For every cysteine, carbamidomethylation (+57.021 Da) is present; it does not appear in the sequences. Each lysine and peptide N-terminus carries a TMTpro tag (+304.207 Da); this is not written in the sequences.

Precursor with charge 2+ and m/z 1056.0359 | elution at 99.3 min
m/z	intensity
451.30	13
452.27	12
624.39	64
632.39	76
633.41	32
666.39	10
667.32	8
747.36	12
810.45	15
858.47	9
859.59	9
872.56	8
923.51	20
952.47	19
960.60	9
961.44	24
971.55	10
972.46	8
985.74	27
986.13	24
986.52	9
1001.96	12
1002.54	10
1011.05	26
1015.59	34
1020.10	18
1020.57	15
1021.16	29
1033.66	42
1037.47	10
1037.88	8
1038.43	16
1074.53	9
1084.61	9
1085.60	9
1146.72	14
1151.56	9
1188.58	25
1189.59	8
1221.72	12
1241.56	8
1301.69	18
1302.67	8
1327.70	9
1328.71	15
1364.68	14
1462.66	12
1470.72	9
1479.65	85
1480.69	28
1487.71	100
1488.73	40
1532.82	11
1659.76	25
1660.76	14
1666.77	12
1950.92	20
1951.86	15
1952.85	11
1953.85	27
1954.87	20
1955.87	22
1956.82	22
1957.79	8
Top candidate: FGDWLNNNVDWALSR
Probability: 0.99
Mods: only the fixed ones | Chemical formula: C90[13C]7H140N24[15N]2O27 | Monoisotopic mass: 2110.0557 Da | Error: +0.7 ppm | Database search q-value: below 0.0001 | Species: Streptomyces formicae | Order not shown by the fragments: G2-D3, N8-V9, W11-R15
Fragment ions:
452.27,b1
624.39,b3
632.39,y5
633.41,y5 isotope
747.36,y6
810.45,b4
923.51,b5
960.60,y8
1020.57,b6-NH3
1037.47,b6
1074.53,y9
1151.56,b7
1188.58,y10
1189.59,y10 isotope
1301.69,y11
1302.67,y11 isotope
1364.68,b9
1462.66,b10-NH3
1470.72,y12-NH3
1479.65,b10
1480.69,b10 isotope
1487.71,y12
1488.73,y12 isotope
1659.76,y14
1660.76,y14 isotope

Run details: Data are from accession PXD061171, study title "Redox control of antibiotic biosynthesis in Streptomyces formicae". Material from Streptomyces formicae was analysed. Sample details: material: whole-cell biomass; medium: SFM agar; time: 5 days growth. Cleaved with trypsin. For these measurements the instrument was Orbitrap Eclipse and fragmentation was done by CID. Low-resolution MS/MS; allow 0.5 m/z on fragment masses.